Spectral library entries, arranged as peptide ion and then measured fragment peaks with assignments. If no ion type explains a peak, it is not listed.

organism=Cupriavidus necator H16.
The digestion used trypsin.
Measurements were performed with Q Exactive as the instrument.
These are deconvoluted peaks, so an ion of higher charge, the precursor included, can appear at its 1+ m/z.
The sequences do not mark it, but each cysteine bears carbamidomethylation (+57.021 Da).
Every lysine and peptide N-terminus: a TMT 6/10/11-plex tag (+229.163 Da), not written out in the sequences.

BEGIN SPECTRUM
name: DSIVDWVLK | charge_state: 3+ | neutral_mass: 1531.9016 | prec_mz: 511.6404
159.092 ... 86 (Imm-W)
173.129 ... 26 (int SI-CO)
183.114 ... 8 (int SI-H2O)
187.109 ... 6 (int VD-CO)
201.124 ... 18 (int SI)
215.104 ... 6 (int VD)
230.171 ... 33 (intact tag)
274.119 ... 9 (int DW-CO)
302.115 ... 8 (int DW)
345.199 ... 7 (b1)
376.277 ... 94 (y1)
432.231 ... 20 (b2)
489.361 ... 100 (y2)
517.320 ... 10 (a3)
545.315 ... 29 (b3)
588.430 ... 22 (y3)
644.383 ... 20 (b4)
759.410 ... 98 (b5)
945.486 ... 10 (b6)
END SPECTRUM
Assignment confidence: 99%